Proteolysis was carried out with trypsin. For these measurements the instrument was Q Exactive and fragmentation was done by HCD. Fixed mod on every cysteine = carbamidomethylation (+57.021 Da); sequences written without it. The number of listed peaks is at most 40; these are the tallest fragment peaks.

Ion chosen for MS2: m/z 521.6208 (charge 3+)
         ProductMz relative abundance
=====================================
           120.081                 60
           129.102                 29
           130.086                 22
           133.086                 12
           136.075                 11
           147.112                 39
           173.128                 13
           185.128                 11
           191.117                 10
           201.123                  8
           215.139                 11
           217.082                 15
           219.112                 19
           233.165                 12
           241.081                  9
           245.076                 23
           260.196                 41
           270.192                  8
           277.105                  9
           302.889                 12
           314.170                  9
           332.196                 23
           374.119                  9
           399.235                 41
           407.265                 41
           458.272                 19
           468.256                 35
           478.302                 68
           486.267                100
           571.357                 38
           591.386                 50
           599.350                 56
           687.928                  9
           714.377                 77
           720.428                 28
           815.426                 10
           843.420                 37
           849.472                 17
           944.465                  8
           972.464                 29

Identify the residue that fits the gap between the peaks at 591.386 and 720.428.
The separation is 129.042, consistent with glutamate (E) at residue mass 129.043.

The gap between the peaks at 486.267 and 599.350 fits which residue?
The separation is 113.083, consistent with leucine or isoleucine (L/I) at residue mass 113.084.

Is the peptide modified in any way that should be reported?
Yes (deamidation on N6).

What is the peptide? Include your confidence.
#1 RIESLN(+0.98)EEIAFLK [high, 99%]

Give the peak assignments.
immonium F at 120.081 | y1-18 at 129.102 | y1-17 at 130.086 | y1 at 147.112 | int SL-28 at 173.128 | int IA at 185.128 | b3-18^2 at 191.117 | int SL at 201.123 | int ES at 217.082 | int AF at 219.112 | int N(+0.98)E at 245.076 | y2 at 260.196 | b2 at 270.192 | int EIA at 314.170 | int IAF at 332.196 | int N(+0.98)EE at 374.119 | b3 at 399.235 | y3 at 407.265 | a4 at 458.272 | b4-18 at 468.256 | y4 at 478.302 | b4 at 486.267 | a5 at 571.357 | y5 at 591.386 | b5 at 599.350 | b6 at 714.377 | y6 at 720.428 | a7 at 815.426 | b7 at 843.420 | y7 at 849.472 | a8 at 944.465 | b8 at 972.464

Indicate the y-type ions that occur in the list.
y1, y2, y3, y4, y5, y6 and y7.